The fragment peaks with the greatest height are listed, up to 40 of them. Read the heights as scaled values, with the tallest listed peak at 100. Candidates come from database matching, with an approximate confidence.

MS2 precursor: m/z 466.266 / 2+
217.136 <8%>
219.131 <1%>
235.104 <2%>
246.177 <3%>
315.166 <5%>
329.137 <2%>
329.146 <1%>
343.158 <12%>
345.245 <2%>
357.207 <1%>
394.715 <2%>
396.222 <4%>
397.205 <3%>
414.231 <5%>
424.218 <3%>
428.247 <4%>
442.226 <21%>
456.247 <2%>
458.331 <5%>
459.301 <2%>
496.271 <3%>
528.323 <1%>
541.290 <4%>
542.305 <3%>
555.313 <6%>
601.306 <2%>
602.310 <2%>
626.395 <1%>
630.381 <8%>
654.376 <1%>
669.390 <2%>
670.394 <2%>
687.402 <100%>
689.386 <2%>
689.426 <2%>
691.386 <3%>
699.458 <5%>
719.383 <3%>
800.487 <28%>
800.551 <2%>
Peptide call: MLGGDLVVK
Certainty: very strong, 99%
Chemical formula: C41H74N10O12S | Calculated monoisotopic mass: 930.5208 Da | Bonds covered: 6 of 8 | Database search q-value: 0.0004 | From protein: Outer membrane protein assembly factor BamA (bamA, A0A0H3C9L0) | Protein's organism: Caulobacter vibrioides | Measured neutral mass: 930.517 Da | Residues whose order the peaks leave open: G4-D5, V8-K9
Fragment assignments: a2 = 217.136; y2 = 246.177; int LGGD = 343.158; y3 = 345.245; y4 = 458.331; y6 = 630.381; y7-18 = 669.390; y7 = 687.402; y8 = 800.487

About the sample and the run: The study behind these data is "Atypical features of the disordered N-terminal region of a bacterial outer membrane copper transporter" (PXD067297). The sample material stems from Caulobacter vibrioides NA1000. Digestion was done with trypsin. The experiment used timsTOF Pro as its mass spectrometer.